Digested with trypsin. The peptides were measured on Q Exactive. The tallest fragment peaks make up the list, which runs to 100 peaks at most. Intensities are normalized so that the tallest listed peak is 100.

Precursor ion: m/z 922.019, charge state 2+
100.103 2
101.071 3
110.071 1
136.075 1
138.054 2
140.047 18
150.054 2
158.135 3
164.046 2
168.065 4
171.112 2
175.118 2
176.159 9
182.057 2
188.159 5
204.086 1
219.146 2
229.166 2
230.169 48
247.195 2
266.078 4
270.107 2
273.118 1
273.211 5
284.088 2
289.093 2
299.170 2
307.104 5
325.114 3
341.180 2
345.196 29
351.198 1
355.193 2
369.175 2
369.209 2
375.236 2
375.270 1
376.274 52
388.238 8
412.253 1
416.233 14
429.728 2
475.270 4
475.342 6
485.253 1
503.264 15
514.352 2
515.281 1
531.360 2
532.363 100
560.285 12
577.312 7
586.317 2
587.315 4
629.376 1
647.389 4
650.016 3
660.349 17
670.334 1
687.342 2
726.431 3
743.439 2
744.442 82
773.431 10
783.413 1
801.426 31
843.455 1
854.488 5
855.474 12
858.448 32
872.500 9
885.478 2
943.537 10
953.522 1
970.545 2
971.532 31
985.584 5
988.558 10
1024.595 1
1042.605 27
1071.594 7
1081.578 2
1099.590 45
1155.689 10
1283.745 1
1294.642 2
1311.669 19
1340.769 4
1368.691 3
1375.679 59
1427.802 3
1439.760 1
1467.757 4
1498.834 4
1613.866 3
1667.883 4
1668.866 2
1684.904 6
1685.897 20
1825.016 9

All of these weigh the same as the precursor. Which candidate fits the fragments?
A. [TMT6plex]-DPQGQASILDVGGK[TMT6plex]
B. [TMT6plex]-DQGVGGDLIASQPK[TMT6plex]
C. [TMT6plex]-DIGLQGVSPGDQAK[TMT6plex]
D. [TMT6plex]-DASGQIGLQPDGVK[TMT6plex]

[TMT6plex]-DASGQIGLQPDGVK[TMT6plex], option D.

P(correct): 99%
Marked peaks: immonium Q = 101.071, int IG = 171.112, intact tag = 230.169, int PDG = 270.107, int SGQ = 273.118, int GQI = 299.170, b1 = 345.196, int PDGV = 369.175, y1 = 376.274, a2 = 388.238, int QIGL = 412.253, b2 = 416.233, a3 = 475.270, y2 = 475.342, b3-H2O = 485.253, b3 = 503.264, y3-H2O = 514.352, y3 = 532.363, b4 = 560.285, y4-H2O = 629.376, y4 = 647.389, b5-H2O = 670.334, y5-H2O = 726.431, y5 = 744.442, a6 = 773.431, b6-H2O = 783.413, b6 = 801.426, y6-H2O = 854.488, y6-NH3 = 855.474, b7 = 858.448, y6 = 872.500, a8 = 943.537, b8-H2O = 953.522, b8 = 971.532, y7 = 985.584, y8-H2O = 1024.595, y8 = 1042.605, a9 = 1071.594, b9-H2O = 1081.578, b9 = 1099.590, y9 = 1155.689, y10 = 1283.745, b11-NH3 = 1294.642, b11 = 1311.669, y11 = 1340.769, b12 = 1368.691, y12 = 1427.802, a13 = 1439.760, b13 = 1467.757, y13 = 1498.834